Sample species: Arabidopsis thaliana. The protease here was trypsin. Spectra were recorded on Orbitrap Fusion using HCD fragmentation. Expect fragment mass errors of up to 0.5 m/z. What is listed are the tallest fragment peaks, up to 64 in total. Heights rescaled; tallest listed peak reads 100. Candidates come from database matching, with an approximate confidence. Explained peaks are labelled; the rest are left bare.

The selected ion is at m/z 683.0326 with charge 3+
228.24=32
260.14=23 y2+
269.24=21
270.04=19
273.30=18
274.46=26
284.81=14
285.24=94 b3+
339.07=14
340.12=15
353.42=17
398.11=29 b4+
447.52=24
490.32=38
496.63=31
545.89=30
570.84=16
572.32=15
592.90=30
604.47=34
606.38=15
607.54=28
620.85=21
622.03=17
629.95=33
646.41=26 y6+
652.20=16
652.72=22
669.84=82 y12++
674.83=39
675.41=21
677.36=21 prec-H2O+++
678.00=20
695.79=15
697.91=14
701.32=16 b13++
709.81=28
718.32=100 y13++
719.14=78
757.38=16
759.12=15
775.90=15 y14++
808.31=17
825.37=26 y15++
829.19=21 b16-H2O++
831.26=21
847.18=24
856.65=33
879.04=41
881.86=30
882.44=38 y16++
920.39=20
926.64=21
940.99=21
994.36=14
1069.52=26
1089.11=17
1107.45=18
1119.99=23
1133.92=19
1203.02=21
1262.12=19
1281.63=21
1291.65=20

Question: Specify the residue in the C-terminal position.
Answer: K = lysine.

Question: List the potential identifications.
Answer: NGLLVDPHDQQAISDALLK
Match confidence: 99%

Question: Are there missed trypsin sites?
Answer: No.

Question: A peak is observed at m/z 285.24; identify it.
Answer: The signal at m/z 285.24 is annotated b3+: the first 3 residues (NGL), charge 1+.

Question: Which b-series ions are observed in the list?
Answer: b3, b4 and b13.

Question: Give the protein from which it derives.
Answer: Sucrose-phosphate synthase 4 (SPS4, F4JLK2), residues 639 to 657; the same sequence is also encoded elsewhere (other genes: 4).